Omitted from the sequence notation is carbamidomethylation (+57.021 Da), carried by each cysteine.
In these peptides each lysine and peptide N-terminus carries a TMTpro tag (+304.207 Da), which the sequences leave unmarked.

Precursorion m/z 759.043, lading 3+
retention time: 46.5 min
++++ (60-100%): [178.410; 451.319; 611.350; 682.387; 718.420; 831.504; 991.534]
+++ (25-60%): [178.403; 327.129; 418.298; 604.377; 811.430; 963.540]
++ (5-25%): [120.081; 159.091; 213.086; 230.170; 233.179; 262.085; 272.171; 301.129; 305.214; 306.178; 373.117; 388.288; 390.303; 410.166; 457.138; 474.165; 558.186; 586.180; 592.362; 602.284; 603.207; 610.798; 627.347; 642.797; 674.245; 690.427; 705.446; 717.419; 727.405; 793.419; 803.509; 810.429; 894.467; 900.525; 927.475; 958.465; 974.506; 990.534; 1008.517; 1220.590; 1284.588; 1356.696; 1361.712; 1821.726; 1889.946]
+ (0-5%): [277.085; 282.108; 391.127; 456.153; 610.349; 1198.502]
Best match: LWNLCPDNM(ox)EACK
Assignment confidence: almost certain
Mods: oxidation on M9
Monoisotopic mass: 2274.1092 Da
Backbone bonds with an ion: 10 of 12
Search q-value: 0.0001
Taxon: Homo sapiens
Order not fixed by the main ion series: P6-N8
Fragment assignments: 451.319 y1, 611.350 y2, 306.178 y2^2, 682.387 y3, 811.430 y4, 958.465 y5, 1284.588 y8, 642.797 y8^2, 418.298 b1, 604.377 b2, 718.420 b3, 831.504 b4, 991.534 b5, 793.419 y4-H2O, 894.467 y5-CH4SO, 1220.590 y8-CH4SO, 610.798 y8-CH4SO^2, 974.506 b5-NH3, 390.303 a1, 690.427 a3, 803.509 a4, 963.540 a5, 213.086 internal PD, 262.085 internal NM(ox), 277.085 internal M(ox)E, 301.129 internal WN, 327.129 internal PDN, 373.117 internal CPD, 391.127 internal NM(ox)E, 474.165 internal PDNM(ox), 603.207 internal PDNM(ox)E, 674.245 internal PDNM(ox)EA, 159.091 imm. W, 305.214 cleaved tag

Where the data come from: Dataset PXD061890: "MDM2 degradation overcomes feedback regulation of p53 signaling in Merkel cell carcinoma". Source organism: Homo sapiens. Protein digestion was performed with trypsin. Measured on Orbitrap Fusion Lumos (HCD).